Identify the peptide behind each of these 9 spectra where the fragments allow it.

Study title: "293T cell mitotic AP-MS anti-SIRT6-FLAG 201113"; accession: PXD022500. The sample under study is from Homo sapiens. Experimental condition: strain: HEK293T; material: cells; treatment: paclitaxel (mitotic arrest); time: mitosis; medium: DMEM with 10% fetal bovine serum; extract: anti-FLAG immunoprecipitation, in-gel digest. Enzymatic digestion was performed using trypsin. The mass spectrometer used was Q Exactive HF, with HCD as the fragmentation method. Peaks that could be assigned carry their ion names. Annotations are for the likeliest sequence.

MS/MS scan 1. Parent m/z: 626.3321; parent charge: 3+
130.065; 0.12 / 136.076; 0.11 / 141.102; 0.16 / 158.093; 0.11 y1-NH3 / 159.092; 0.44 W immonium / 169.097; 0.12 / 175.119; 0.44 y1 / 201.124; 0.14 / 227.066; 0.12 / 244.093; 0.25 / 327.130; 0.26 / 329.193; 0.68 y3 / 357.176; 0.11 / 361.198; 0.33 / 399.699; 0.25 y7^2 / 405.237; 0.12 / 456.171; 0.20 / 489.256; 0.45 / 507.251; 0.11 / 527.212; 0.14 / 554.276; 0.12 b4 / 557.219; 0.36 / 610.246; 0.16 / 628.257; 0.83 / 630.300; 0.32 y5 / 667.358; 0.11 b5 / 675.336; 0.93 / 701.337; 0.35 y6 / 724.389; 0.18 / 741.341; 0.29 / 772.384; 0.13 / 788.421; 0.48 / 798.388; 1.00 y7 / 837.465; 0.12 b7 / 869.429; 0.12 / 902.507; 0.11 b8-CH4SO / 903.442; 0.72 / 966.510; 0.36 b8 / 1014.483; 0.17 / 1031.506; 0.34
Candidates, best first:
- (+27.99)-LM(+15.99)KHLGLEIPAWDGPR (likely)
- (+27.99)-LMKH(+15.99)LGLEIPAWDGPR (unlikely)
- LM(+15.99)K(+27.99)HLGLEIPAWDGPR (unlikely)

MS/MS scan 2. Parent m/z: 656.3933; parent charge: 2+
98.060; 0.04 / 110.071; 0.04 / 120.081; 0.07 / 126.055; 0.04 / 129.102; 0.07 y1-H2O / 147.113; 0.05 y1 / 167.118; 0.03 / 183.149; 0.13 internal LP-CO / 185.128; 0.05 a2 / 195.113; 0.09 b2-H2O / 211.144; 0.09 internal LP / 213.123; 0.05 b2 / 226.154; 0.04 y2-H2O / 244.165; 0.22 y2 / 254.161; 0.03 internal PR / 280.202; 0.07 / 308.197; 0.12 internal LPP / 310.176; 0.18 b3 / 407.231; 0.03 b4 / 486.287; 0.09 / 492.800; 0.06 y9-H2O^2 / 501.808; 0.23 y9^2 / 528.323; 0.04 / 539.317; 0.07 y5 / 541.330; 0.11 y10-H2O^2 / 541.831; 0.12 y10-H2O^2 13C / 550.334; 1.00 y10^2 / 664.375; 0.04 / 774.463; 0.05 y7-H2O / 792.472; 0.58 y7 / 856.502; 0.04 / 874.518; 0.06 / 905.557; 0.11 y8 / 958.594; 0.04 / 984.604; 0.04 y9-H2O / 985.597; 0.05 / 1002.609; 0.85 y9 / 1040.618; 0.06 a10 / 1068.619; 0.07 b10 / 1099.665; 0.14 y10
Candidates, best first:
- (+27.99)-ALPPLPRPPTPK (probable)

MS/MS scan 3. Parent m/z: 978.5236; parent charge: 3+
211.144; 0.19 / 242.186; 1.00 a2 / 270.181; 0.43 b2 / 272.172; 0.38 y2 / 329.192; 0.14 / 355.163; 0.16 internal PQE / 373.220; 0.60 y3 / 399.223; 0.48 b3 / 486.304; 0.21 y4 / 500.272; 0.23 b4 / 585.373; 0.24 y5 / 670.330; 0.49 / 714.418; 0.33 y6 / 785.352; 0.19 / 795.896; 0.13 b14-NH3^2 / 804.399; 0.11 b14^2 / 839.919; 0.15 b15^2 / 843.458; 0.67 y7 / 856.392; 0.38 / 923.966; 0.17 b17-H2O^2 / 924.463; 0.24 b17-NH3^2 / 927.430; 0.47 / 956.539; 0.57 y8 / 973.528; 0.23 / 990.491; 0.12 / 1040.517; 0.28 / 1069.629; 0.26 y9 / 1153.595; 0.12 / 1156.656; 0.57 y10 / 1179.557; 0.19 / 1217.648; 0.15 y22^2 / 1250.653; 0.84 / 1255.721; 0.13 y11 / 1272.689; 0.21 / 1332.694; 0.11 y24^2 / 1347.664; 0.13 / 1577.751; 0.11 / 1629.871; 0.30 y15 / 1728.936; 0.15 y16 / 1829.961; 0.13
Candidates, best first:
- (+57.02)-VLETPQEIHTVSSEAVSLLEEVITPR (likely)

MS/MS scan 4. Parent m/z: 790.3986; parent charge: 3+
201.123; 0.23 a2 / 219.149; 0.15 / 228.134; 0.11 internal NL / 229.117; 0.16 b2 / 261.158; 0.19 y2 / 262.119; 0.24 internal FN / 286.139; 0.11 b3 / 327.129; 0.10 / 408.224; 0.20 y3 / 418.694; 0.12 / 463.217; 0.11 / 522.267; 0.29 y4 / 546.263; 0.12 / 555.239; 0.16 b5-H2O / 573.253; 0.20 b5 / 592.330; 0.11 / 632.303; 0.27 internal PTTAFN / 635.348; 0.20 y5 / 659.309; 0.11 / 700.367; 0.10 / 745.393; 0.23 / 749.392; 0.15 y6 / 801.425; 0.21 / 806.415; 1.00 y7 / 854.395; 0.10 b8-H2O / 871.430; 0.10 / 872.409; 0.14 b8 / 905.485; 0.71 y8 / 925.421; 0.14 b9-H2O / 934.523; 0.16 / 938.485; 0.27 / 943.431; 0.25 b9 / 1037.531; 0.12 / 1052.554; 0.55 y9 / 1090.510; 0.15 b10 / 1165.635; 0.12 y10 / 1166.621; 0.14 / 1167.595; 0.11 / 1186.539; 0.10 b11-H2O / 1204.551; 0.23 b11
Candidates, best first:
- VEGTE(+57.02)PTTAFNLFVGNLNFNK (possible)
- (+57.02)-VEGTEPTTAFNLFVGNLNFNK (unlikely)

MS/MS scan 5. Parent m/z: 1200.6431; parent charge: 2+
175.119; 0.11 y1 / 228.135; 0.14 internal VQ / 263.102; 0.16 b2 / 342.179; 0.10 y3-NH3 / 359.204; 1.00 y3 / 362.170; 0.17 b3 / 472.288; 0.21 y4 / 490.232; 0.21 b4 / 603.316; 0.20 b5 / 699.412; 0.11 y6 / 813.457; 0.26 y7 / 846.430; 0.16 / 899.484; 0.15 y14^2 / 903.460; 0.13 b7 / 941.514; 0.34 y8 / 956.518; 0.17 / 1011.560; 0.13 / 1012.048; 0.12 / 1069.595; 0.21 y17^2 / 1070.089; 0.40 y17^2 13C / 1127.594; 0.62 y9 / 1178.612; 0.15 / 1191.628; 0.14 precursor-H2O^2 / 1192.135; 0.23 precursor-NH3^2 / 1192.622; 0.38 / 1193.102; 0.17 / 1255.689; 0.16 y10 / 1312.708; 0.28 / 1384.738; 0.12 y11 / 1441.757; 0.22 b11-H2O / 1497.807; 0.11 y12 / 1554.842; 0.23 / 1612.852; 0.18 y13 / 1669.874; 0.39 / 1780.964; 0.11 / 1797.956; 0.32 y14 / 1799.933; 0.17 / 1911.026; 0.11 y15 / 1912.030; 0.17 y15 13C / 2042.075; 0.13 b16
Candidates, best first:
- FDVQLK(+57.02)DLEKWQNNLLPSR (possible)
- FDVQLKD(+57.02)LEKWQNNLLPSR (unlikely)
- FDVQLKDLEK(+57.02)WQNNLLPSR (unlikely)
- FDVQLKDLE(+57.02)KWQNNLLPSR (unlikely)

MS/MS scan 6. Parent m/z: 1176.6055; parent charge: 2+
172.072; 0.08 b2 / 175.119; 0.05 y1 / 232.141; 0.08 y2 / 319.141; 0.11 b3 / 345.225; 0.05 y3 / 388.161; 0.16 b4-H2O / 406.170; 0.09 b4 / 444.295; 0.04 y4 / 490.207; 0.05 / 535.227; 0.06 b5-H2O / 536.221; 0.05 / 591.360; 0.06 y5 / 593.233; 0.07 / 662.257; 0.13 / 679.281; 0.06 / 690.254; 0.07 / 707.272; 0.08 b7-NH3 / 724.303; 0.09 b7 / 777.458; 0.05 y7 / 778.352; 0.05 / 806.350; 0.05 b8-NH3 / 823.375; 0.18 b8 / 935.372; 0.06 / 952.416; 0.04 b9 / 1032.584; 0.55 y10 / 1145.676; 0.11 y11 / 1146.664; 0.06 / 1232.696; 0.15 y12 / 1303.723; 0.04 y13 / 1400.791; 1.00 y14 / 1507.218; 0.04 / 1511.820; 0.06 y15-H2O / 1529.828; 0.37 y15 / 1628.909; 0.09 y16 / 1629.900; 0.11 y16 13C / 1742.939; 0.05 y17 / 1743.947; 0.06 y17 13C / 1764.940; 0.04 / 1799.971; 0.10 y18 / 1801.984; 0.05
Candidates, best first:
- (+57.02)-GGFSFGNVEPASLPSASVFVLGR (possible)

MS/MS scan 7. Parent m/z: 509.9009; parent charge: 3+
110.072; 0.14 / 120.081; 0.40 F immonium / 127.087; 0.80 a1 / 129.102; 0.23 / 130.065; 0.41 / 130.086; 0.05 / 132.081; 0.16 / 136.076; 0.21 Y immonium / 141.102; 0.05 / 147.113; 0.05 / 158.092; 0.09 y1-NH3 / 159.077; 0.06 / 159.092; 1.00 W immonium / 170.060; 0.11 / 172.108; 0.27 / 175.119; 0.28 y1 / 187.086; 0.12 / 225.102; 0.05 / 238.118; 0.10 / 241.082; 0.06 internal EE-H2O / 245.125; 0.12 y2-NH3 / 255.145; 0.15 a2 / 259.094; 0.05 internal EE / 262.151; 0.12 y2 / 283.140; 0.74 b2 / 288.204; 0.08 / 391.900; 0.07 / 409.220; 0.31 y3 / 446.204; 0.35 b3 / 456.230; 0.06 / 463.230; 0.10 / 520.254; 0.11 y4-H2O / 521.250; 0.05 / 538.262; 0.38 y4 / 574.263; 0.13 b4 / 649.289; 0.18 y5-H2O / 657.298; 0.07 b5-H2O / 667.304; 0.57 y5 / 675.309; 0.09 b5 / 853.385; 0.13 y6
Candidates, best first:
- (+57.02)-PQYQTWEEFSR (likely)

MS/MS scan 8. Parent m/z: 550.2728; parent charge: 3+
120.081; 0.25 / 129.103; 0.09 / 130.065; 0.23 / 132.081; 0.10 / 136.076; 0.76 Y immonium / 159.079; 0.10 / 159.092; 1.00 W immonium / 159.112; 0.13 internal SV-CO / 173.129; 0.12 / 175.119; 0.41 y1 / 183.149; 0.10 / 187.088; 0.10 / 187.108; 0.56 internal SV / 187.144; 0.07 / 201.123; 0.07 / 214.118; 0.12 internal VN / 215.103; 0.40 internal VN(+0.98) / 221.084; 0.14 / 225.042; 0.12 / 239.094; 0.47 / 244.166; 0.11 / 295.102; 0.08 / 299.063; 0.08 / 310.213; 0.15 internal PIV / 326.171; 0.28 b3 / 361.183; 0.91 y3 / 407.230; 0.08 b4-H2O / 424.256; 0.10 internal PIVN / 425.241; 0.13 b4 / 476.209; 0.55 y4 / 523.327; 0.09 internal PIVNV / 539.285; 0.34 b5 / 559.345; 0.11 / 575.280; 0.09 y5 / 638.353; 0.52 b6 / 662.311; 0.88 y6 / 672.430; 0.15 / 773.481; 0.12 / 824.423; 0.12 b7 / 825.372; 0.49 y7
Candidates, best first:
- DPIVNVWYSVN(+0.98)GER (confident)

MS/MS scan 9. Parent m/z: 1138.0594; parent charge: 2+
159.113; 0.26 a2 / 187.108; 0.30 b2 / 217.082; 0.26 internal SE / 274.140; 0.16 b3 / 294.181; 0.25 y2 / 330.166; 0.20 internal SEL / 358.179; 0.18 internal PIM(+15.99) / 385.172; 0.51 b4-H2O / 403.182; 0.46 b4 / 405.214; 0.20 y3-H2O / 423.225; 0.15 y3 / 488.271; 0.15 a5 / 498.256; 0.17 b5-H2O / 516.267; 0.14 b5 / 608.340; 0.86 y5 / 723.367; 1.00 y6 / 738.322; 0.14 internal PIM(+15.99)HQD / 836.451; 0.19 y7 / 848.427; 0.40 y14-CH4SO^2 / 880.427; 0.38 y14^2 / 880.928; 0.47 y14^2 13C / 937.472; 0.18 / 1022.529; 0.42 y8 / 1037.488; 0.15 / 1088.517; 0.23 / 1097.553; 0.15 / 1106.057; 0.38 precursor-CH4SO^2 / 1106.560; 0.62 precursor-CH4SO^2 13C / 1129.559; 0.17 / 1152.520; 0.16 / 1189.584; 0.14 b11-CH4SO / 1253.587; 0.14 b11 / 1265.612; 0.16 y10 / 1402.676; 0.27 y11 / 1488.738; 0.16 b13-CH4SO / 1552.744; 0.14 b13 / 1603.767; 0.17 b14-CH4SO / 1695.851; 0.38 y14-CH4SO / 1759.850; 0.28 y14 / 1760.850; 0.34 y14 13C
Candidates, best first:
- SVSELPIM(+15.99)HQDWLN(+0.98)GKEFK (confident)